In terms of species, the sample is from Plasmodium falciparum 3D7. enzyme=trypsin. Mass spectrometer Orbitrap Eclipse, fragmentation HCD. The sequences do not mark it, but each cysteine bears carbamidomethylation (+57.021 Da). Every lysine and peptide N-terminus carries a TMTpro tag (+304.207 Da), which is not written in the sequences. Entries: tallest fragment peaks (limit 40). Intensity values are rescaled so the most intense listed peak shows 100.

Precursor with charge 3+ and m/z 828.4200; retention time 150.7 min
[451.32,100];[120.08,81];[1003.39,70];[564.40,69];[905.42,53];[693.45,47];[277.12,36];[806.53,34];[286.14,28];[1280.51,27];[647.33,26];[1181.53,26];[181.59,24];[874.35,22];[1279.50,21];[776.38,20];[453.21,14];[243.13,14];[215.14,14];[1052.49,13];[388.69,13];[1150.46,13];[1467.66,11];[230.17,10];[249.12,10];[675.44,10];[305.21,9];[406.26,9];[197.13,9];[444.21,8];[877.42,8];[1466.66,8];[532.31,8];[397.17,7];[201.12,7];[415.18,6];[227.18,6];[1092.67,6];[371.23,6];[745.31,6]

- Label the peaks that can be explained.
  451.32 is y1+ | 564.40 is y2+ | 693.45 is y3+ | 806.53 is y4+ | 406.26 is b1+ | 745.31 is b4+ | 874.35 is b5+ | 1003.39 is b6+ | 1150.46 is b7+ | 1279.50 is b8+ | 675.44 is y3-H2O+ | 532.31 is b3-H3PO4+ | 647.33 is b4-H3PO4+ | 776.38 is b5-H3PO4+ | 905.42 is b6-H3PO4+ | 1052.49 is b7-H3PO4+ | 1181.53 is b8-H3PO4+ | 1466.66 is b11-H3PO4+ | 215.14 is internal-EI-CO | 227.18 is internal-IL | 243.13 is internal-EI | 249.12 is internal-EF-CO | 277.12 is internal-EF | 286.14 is internal-IGD | 415.18 is internal-EIGD | 120.08 is immonium F | 305.21 is cleaved tag | 1280.51 is b8+ iso1 | 1467.66 is b11-H3PO4+ iso1

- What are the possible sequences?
  TGS[Phospho]DEEFEIGDILEIK (0.98)

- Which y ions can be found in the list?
  y1, y2, y3 and y4.

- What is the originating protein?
  Heterochromatin protein 1 (PF3D7_1220900, Q8I5K4), residues 2 to 17.